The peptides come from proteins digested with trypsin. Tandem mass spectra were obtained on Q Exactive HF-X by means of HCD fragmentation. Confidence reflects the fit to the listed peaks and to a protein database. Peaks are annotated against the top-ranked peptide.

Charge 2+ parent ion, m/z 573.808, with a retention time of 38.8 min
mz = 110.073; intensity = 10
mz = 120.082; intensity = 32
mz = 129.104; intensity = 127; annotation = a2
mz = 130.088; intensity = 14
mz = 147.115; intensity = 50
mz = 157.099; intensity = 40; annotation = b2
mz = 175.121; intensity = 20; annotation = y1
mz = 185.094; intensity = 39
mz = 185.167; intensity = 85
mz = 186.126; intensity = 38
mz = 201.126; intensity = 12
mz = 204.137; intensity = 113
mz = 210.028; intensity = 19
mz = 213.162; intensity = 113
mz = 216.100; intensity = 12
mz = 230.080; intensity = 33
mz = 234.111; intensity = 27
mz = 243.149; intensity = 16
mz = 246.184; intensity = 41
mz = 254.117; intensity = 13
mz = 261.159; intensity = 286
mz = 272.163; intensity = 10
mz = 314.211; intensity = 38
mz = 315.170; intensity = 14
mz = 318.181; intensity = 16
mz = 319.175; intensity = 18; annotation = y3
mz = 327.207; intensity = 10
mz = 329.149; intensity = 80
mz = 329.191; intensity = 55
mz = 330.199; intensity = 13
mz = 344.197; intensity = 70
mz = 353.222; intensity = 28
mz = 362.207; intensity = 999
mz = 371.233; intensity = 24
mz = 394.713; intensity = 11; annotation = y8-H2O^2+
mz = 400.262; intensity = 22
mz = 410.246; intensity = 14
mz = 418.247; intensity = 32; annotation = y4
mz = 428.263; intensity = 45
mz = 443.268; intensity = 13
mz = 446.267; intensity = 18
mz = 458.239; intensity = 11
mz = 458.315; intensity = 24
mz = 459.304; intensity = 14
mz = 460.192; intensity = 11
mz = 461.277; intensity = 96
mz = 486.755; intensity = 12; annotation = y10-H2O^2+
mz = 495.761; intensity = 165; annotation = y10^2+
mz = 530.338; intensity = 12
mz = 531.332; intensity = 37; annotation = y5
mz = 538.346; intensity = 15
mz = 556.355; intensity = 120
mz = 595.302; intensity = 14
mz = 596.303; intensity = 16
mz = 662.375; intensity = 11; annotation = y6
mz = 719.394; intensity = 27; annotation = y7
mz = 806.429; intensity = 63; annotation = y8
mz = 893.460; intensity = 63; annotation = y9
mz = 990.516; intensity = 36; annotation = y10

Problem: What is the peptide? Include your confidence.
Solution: GVPSSGMIVSGR (confidence 99%)

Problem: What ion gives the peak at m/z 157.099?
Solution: mz=157.099; ion=b2; description=the first 2 residues (GV), charge 1+

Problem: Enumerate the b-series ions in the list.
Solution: b2.

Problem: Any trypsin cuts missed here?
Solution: No missed cleavages.